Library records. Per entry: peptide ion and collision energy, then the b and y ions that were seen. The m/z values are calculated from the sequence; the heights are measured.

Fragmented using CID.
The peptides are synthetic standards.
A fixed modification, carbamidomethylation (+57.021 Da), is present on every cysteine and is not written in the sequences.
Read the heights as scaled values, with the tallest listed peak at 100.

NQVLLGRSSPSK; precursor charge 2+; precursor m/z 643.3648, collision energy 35
234.145 1 <y2>
243.109 15 <b2>
331.185 17 <y6^2+>
331.198 17 <y3>
342.177 23 <b3>
359.696 1 <y7^2+>
391.238 1 <b7^2+>
418.230 4 <y4>
455.261 9 <b4>
472.780 7 <y9^2+>
505.262 5 <y5>
522.314 8 <y10^2+>
568.345 11 <b5>
570.312 6 <b11^2+>
586.343 12 <y11^2+>
625.367 35 <b6>
661.363 6 <y6>
718.384 32 <y7>
781.468 4 <b7>
831.468 28 <y8>
868.500 4 <b8>
944.552 100 <y9>
955.532 22 <b9>
1043.621 57 <y10>
1052.585 1 <b10>
1139.617 3 <b11>

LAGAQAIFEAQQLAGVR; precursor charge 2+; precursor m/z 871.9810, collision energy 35
242.150 1 <b3>
274.187 1 <y2>
313.187 2 <b4>
331.209 20 <y3>
402.246 18 <y4>
441.246 5 <b5>
486.267 1 <y9^2+>
512.283 10 <b6>
515.330 15 <y5>
559.801 1 <y10^2+>
616.343 1 <y11^2+>
625.367 20 <b7>
643.389 21 <y6>
715.891 4 <y13^2+>
751.410 1 <y14^2+>
771.447 26 <y7>
772.435 15 <b8>
779.920 1 <y15^2+>
815.439 1 <y16^2+>
842.484 31 <y8>
901.478 9 <b9>
971.527 35 <y9>
972.515 23 <b10>
1100.573 14 <b11>
1118.595 100 <y10>
1228.632 13 <b12>
1231.679 30 <y11>
1302.716 21 <y12>
1341.716 16 <b13>
1412.753 26 <b14>
1430.775 5 <y13>
1469.775 3 <b15>
1501.812 1 <y14>
1558.834 1 <y15>
1568.843 22 <b16>
1629.871 1 <y16>

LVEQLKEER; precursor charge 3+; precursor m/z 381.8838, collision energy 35
175.119 1 <y1>
213.160 8 <b2>
281.153 1 <y4^2+>
304.162 2 <y2>
337.695 1 <y5^2+>
342.202 1 <b3>
356.224 1 <b6^2+>
401.725 1 <y6^2+>
420.745 1 <b7^2+>
433.204 1 <y3>
466.246 100 <y7^2+>
470.261 1 <b4>
485.266 1 <b8^2+>
515.780 34 <y8^2+>
561.299 1 <y4>
583.345 1 <b5>
674.383 1 <y5>
711.440 1 <b6>
802.442 1 <y6>
840.483 1 <b7>
931.484 1 <y7>

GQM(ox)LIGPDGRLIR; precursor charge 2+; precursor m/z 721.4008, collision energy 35
288.203 3 <y2>
333.123 6 <b3>
365.222 1 <y6^2+>
401.287 5 <y3>
442.259 6 <y8^2+>
446.207 9 <b4>
521.261 3 <b10^2+>
555.343 26 <y10^2+>
557.388 3 <y4>
559.291 18 <b5>
614.410 100 <y5>
616.312 15 <b6>
628.861 11 <y11^2+>
634.345 7 <b12^2+>
692.890 27 <y12^2+>
729.437 1 <y6>
826.489 6 <y7>
828.392 12 <b8>
883.511 8 <y8>
885.413 2 <b9>
996.595 2 <y9>
1041.515 2 <b10>
1109.679 3 <y10>
1154.599 2 <b11>
1256.714 1 <y11>
1267.683 17 <b12>

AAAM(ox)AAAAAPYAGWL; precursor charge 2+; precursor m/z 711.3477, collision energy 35
214.119 1 <b3>
318.181 3 <y2>
361.154 2 <b4>
375.203 3 <y3>
432.191 4 <b5>
446.240 5 <y4>
503.228 21 <b6>
574.265 30 <b7>
609.303 3 <y5>
645.302 100 <b8>
706.356 1 <y6>
716.340 9 <b9>
777.393 56 <y7>
813.392 1 <b10>
848.430 24 <y8>
919.467 25 <y9>
976.456 5 <b11>
990.504 2 <y10>
1047.493 8 <b12>
1061.542 2 <y11>
1104.514 21 <b13>
1208.577 1 <y12>
1290.594 1 <b14>
1350.651 1 <y14>

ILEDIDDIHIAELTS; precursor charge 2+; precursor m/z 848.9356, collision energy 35
320.182 3 <y3>
356.218 4 <b3>
442.248 1 <y8^2+>
449.224 4 <y4>
471.245 10 <b4>
520.261 2 <y5>
532.767 1 <b9^2+>
557.275 1 <y10^2+>
584.329 10 <b5>
589.309 1 <b10^2+>
624.827 6 <b11^2+>
633.345 10 <y6>
671.330 1 <y12^2+>
689.348 62 <b12^2+>
699.356 9 <b6>
735.852 6 <y13^2+>
745.891 58 <b13^2+>
770.404 21 <y7>
792.394 6 <y14^2+>
796.414 100 <b14^2+>
814.383 11 <b7>
883.488 7 <y8>
927.467 12 <b8>
998.515 10 <y9>
1064.526 8 <b9>
1113.542 28 <y10>
1177.610 11 <b10>
1226.626 7 <y11>
1248.647 26 <b11>
1341.653 9 <y12>
1377.690 37 <b12>
1470.696 10 <y13>
1490.774 29 <b13>
1583.780 1 <y14>
1591.821 1 <b14>

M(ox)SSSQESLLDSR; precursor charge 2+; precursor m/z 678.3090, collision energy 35
235.075 25 <b2>
262.151 100 <y2>
322.107 9 <b3>
377.178 84 <y3>
409.139 6 <b4>
410.214 9 <y7^2+>
474.243 24 <y8^2+>
490.262 97 <y4>
517.759 5 <y9^2+>
537.197 27 <b5>
561.275 10 <y10^2+>
603.346 54 <y5>
604.791 19 <y11^2+>
666.240 27 <b6>
690.378 100 <y6>
753.272 8 <b7>
819.421 95 <y7>
866.356 26 <b8>
947.479 45 <y8>
979.440 48 <b9>
1034.511 83 <y9>
1094.467 88 <b10>
1121.543 49 <y10>
1181.499 8 <b11>
1208.575 12 <y11>

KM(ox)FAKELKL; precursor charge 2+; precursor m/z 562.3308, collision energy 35
260.197 5 <y2>
276.138 2 <b2>
311.673 1 <b5^2+>
373.281 11 <y3>
376.194 1 <b6^2+>
423.206 2 <b3>
432.736 5 <b7^2+>
494.243 2 <b4>
496.784 100 <b8^2+>
498.283 33 <y8^2+>
502.324 3 <y4>
622.338 4 <b5>
630.419 3 <y5>
701.456 3 <y6>
751.381 8 <b6>
848.524 8 <y7>
864.465 18 <b7>
995.559 11 <y8>

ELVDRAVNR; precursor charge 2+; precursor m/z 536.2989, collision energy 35
175.119 10 <y1>
230.137 1 <y4^2+>
243.134 5 <b2>
289.162 9 <y2>
308.188 100 <y5^2+>
342.202 1 <b3>
342.687 1 <b6^2+>
365.701 4 <y6^2+>
388.230 8 <y3>
392.222 1 <b7^2+>
415.236 4 <y7^2+>
449.243 1 <b8^2+>
457.229 1 <b4>
459.267 19 <y4>
471.778 64 <y8^2+>
613.330 4 <b5>
615.369 2 <y5>
684.367 2 <b6>
730.395 1 <y6>
783.436 9 <b7>
829.464 1 <y7>
897.479 16 <b8>

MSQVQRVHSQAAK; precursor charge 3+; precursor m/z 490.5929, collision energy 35
147.113 1 <y1>
209.126 1 <y4^2+>
218.150 1 <y2>
219.080 5 <b2>
289.187 1 <y3>
321.172 1 <y6^2+>
347.138 3 <b3>
365.687 2 <b6^2+>
370.706 1 <y7^2+>
415.221 1 <b7^2+>
417.246 1 <y4>
446.207 3 <b4>
448.757 8 <y8^2+>
483.751 8 <b8^2+>
504.278 15 <y5>
512.786 14 <y9^2+>
527.267 2 <b9^2+>
562.320 21 <y10^2+>
574.265 1 <b5>
591.296 2 <b10^2+>
626.349 62 <y11^2+>
626.814 62 <b11^2+>
641.337 6 <y6>
662.333 26 <b12^2+>
669.865 100 <y12^2+>
730.366 1 <b6>
740.405 1 <y7>
829.435 2 <b7>
896.506 1 <y8>
966.494 1 <b8>
1053.526 1 <b9>